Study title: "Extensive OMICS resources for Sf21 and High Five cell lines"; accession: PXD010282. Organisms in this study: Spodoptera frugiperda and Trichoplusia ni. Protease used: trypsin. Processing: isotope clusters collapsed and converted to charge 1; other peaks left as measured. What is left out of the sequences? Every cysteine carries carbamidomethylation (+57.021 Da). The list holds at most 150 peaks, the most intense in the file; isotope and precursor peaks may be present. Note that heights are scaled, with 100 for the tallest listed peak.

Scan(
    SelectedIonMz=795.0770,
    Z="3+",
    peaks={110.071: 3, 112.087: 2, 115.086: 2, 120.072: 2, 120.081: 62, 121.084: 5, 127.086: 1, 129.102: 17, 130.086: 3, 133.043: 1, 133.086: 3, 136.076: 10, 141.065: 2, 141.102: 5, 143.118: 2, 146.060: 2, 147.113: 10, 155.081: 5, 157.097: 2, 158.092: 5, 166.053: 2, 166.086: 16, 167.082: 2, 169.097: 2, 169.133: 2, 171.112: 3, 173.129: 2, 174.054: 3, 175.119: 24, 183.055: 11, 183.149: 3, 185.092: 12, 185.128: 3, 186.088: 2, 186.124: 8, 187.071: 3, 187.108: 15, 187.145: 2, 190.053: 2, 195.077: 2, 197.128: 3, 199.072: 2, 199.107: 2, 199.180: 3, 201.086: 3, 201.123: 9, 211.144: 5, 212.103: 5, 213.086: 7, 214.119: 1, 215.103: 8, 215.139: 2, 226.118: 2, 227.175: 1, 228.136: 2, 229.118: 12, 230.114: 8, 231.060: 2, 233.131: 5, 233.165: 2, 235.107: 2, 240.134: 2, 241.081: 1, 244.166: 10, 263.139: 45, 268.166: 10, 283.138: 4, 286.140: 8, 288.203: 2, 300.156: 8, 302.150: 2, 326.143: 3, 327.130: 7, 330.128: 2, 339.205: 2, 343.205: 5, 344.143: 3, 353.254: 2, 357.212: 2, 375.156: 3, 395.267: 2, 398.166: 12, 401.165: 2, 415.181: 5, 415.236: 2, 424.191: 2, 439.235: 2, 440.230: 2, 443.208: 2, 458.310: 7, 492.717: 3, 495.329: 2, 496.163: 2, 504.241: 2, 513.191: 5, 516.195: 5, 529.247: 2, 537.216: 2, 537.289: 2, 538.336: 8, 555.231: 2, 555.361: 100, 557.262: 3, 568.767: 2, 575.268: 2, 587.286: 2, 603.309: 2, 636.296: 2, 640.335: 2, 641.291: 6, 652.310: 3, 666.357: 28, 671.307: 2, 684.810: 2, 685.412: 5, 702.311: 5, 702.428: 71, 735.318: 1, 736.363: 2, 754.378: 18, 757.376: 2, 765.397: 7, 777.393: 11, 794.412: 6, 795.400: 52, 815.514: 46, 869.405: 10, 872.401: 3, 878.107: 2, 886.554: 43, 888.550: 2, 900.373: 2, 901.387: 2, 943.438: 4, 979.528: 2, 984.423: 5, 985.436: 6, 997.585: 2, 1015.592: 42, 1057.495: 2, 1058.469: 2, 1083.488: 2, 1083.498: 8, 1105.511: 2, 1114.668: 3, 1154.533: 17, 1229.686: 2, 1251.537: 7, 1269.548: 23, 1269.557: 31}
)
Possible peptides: {"DPNADKLN[+0.9840]DVADVEALFPGLLR": 0.99}
Modifications: deamidation on N8
Precursor error: +1.0 ppm
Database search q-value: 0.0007
Species: Spodoptera frugiperda
Order taken from the database: D1-P2, G19-L20
Annotated peaks: 555.361 (y5), 702.428 (y6), 120.081 (F immonium), 815.514 (y7), 886.554 (y8), 1015.592 (y9), 1269.557 (b12), 175.119 (y1), 754.378 (b7), 1154.533 (b11), 187.108 (DV-CO internal), 229.118 (LN[+0.9840] internal), 185.092 (a2), 398.166 (b4), 268.166 (PGL internal), 869.405 (b8), 201.123 (LN[+0.9840]-CO internal), 286.140 (DVA internal), 215.103 (DV internal), 538.336 (y5-NH3), 300.156 (VEA internal), 1083.498 (b10), 213.086 (b2), 327.130 (b3), 458.310 (y4), 1251.537 (b12-H2O), 641.291 (b6), 212.103 (PN internal), 155.081 (PG internal), 685.412 (y6-NH3), 343.205 (y6-NH3²⁺), 984.423 (b9), 158.092 (y1-NH3), 513.191 (b5), 121.084 (F immonium iso1), 415.181 (ADVE internal), 283.138 (PNA internal), 1114.668 (y10), 344.143 (LN[+0.9840]D internal), 187.071 (AD internal), 199.180 (LL-CO internal), 492.717 (b9²⁺), 171.112 (VA internal), 201.086 (EA internal), 185.128 (AL internal), 568.767 (b11-H2O²⁺), 288.203 (y2), 302.150 (FPG internal), 401.165 (N[+0.9840]DVA internal), 496.163 (b5-NH3), 330.128 (N[+0.9840]DV internal), 186.088 (NA internal), 357.212 (DKL internal), 736.363 (b7-H2O), 143.118 (VA-CO internal), 231.060 (N[+0.9840]D internal), 1229.686 (y11), 997.585 (y9-H2O), 684.810 (b13²⁺), 415.236 (LFPG internal), 195.077 (b2-H2O), 112.087 (R-NH3 immonium), 127.086 (PG-CO internal), 227.175 (LL internal)